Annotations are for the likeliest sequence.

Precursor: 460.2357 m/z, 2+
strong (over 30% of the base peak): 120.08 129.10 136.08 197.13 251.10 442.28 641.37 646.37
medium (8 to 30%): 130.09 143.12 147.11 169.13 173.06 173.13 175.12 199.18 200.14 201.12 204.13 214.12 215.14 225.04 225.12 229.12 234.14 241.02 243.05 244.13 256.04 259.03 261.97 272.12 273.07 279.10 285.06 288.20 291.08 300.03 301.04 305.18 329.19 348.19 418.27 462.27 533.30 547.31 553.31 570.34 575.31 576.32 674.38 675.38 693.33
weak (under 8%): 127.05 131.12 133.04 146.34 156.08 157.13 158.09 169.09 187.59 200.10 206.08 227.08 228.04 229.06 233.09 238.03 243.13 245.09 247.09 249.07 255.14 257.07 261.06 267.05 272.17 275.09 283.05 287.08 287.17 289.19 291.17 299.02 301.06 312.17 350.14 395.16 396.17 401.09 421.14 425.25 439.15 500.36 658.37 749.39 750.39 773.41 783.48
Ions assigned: 175.12 -> y1, 272.17 -> y2, 329.19 -> y3, 442.28 -> y4, 570.34 -> y5, 641.37 -> y6, 279.10 -> b2, 350.14 -> b3, 158.09 -> y1-NH3, 255.14 -> y2-NH3, 312.17 -> y3-NH3, 425.25 -> y4-NH3, 553.31 -> y5-NH3, 251.10 -> a2, 136.08 -> immonium Y
Peptide call: DYAQLGPR - 0.99
Mods: none; Precursor mass error: +1.0 ppm; Cleavages seen: 6 of 7; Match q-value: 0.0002; Protein's organism: Homo sapiens; Order not shown by the fragments: D1-Y2

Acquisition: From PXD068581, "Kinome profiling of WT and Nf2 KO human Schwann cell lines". This one is from Homo sapiens. Enzymatic digestion was performed using trypsin. MS instrument: Q Exactive HF | fragmentation: HCD.